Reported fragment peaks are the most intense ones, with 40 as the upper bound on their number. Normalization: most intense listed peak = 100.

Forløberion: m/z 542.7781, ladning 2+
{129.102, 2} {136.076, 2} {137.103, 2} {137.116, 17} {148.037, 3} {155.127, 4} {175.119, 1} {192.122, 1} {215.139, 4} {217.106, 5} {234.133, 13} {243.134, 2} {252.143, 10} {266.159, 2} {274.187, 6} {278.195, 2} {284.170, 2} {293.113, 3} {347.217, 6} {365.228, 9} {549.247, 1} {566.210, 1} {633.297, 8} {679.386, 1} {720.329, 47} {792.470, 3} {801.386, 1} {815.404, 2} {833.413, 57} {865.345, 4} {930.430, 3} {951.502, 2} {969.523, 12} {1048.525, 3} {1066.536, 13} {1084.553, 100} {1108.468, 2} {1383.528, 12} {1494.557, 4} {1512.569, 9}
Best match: DK[+8.0142]LSGEYEK[+8.0142]
Reliability: 0.99
Chemical formula: C34[13C]12H73N7[15N]4O18
Calculated monoisotopic mass: 1083.5419 Da
Precursor error: -0.2 ppm
Cleavages seen: 6 of 8
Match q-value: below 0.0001
Source protein: Heat shock 70 kDa protein 4 (HSPA4, P34932)
Position in protein: 630-638
Neutral mass: 1083.542 Da
Matched peaks:
  155.13 y1
  284.17 y2
  633.30 y5
  720.33 y6
  833.41 y7
  969.52 y8
  252.14 b2
  365.23 b3
  801.39 b7
  930.43 b8
  137.12 y1-H2O
  266.16 y2-H2O
  815.40 y7-H2O
  234.13 b2-H2O
  347.22 b3-H2O
  1084.55 p
  293.11 internal EY
  136.08 imm. Y

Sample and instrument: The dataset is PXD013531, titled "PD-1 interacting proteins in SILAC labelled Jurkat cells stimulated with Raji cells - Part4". Sample source (organism): Homo sapiens. Sample conditions: strain: Jurkat T cells with heavy-labelled Raji B cells; material: PD-1-OST affinity-purified complexes from cell lysate; extract: Strep-Tactin affinity purification. The sample was digested using trypsin. MS used: Orbitrap Fusion Lumos. Note that fragments of known charge are reported as if singly charged.